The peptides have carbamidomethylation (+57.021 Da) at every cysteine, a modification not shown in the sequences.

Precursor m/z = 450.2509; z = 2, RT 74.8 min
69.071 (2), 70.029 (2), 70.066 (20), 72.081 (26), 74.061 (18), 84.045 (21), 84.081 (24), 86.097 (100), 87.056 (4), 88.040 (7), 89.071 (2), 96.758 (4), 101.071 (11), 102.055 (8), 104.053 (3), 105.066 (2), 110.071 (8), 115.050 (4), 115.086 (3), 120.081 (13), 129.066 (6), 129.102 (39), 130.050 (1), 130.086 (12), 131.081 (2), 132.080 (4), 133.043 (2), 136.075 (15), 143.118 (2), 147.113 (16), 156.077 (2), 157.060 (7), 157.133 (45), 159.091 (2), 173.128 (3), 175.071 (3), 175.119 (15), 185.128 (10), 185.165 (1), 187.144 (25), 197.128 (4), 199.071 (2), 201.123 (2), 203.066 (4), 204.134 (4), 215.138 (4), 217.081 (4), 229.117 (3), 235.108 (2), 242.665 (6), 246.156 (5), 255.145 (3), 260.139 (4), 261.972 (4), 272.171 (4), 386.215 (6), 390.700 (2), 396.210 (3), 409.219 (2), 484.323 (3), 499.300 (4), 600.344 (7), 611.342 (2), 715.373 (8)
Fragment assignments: 175.12 -> y_1 +R | 272.17 -> y_2 +P | 386.22 -> y_3 +N | 499.30 -> y_4 +I | 600.34 -> y_5 +T | 715.37 -> y_6 +D | 185.13 -> b_2 +AL | 255.15 -> y_2-NH3 | 157.13 -> a_2 | 70.07 -> immonium P | 74.06 -> immonium T | 86.10 -> immonium L/I | 87.06 -> immonium N | 88.04 -> immonium D
Proposed sequence: ALDTINPR
Posterior probability: 0.99
PTMs: none
Monoisotopic mass: 898.4872 Da
Mass error: +0.0 ppm
Explained intensity: 43%
Cleavages seen: 6 of 7
Source protein: Arginase (TRIADDRAFT_52723, B3RJY7)
Protein positions: 243-250
Stretches of unproven order: A1-L2

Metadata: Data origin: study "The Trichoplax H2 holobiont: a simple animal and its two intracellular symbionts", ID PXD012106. Sample: Trichoplax sp. H2. Enzymatic digestion was performed using trypsin. Acquisition: HCD on Q Exactive.